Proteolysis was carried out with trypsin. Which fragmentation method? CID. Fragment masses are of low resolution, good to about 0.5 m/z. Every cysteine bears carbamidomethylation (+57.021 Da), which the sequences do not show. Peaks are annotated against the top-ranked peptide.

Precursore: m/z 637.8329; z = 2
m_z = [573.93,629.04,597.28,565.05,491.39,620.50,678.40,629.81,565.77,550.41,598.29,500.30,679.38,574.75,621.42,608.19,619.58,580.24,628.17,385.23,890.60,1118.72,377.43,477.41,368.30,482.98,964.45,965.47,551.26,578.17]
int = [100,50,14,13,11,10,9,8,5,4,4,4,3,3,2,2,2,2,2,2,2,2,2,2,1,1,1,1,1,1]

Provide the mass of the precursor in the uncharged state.
The calculation (m/z − 1.00728) × 2 returns 1273.651 Da.

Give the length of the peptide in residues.
10 residues long.

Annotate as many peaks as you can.
y5	678.40
b3 +RNN	385.23
b5 +PD	597.28
b8^2 +RVE	491.39
b9^2 +F	565.05
b5-NH3	580.24
b8-NH3	964.45
precursor-H2O^2	629.04
b5 13C	598.29
y5 13C	679.38

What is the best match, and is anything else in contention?
RNNPDRVEFK (0.99)

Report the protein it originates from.
Large ribosomal subunit protein bL33A (rpmGA, P56849), residues 24 to 33.

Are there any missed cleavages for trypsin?
The chain stayed uncut after R1 and R6, which makes 2.

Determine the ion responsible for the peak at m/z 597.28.
m/z 597.28, ion b5, the first 5 residues (RNNPD), charge 1+.

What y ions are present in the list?
y5.